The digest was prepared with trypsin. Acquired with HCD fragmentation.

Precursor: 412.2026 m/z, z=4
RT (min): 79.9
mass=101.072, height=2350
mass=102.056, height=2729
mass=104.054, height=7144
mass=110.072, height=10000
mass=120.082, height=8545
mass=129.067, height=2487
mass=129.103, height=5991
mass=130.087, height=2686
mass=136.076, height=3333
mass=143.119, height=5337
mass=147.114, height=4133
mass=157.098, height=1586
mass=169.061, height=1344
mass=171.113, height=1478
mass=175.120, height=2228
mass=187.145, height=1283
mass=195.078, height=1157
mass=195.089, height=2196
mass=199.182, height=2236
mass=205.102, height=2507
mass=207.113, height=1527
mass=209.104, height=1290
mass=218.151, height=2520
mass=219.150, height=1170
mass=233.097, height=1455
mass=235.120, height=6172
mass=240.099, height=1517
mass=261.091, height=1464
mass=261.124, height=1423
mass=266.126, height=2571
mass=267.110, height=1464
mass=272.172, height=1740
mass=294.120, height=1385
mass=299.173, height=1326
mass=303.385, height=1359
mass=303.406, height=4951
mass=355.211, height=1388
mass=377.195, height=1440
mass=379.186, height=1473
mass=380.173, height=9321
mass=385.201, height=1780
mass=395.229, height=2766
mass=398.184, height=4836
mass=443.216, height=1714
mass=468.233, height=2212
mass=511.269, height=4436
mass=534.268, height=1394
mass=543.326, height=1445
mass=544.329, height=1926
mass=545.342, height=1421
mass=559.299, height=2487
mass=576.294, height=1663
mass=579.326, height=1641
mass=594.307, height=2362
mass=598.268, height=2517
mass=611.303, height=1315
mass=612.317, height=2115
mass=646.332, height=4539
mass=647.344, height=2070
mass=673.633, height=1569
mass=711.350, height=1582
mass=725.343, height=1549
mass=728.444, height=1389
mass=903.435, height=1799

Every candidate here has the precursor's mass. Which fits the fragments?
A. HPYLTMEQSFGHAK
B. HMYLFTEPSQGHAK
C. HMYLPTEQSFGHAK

The answer is A. Matching b and y ions: 10 for A, 3 for B and 6 for C.

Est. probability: 99%
Matched peaks:
147.11 → y1
218.15 → y2
355.21 → y3
559.30 → y5
646.33 → y6
903.44 → y8
235.12 → b2
398.18 → b3
511.27 → b4
612.32 → b5
129.10 → y1-H2O
130.09 → y1-NH3
379.19 → y7-NH3++
443.22 → y8-H2O++
380.17 → b3-H2O
594.31 → b5-H2O
725.34 → b6-H2O
195.09 → internal GH
205.10 → internal TM-CO
209.10 → internal HA
233.10 → internal TM
261.09 → internal ME
261.12 → internal PY
266.13 → internal GHA
101.07 → Q immonium
102.06 → E immonium
104.05 → M immonium
110.07 → H immonium
120.08 → F immonium
136.08 → Y immonium